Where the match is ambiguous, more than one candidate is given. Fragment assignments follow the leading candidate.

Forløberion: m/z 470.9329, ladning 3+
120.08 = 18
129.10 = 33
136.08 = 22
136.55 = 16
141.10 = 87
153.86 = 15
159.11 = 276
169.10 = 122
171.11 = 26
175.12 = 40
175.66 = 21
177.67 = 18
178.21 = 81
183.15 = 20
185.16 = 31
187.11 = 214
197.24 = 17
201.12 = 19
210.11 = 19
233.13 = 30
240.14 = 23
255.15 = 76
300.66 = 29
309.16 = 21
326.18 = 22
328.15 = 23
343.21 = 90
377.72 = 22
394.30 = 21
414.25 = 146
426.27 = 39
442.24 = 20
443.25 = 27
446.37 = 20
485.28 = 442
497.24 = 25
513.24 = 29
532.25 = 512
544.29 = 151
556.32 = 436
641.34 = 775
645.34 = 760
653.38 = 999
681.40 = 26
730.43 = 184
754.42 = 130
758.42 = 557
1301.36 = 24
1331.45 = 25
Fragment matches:
y1 +R	175.12
y3 +AP	343.21
y4 +A	414.25
y5 +A	485.28
y6 +A	556.32
y7 +P	653.38
b4	532.25
b5 +L	645.34
b6 +L	758.42
y2-NH3	255.15
a6	730.43
internal PA-CO	141.10
internal PA	169.10
internal PAA	240.14
Imm-Y	136.08
Ranked matches:
1. YRPDLLPAAAAPR | very high
Intensity explained: 66%
Cleavages seen: 8 of 12
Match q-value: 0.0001
Source protein: F-actin monooxygenase (LOC113503945, A0A7E5WP12)
Position in protein: 551-563
Protein's organism: Trichoplusia ni
Order not shown by the fragments: Y1-D4, A11-P12

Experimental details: The study's record names Spodoptera frugiperda and Trichoplusia ni. Experimental condition: strain: High Five; material: cells; extract: tryptic peptides, high pH reversed-phase prefractionated; method: MaxQuant Andromeda peak list, HCD FTMS. The proteins underwent trypsin digestion. The software merged each recognised isotope cluster into one peak at charge 1.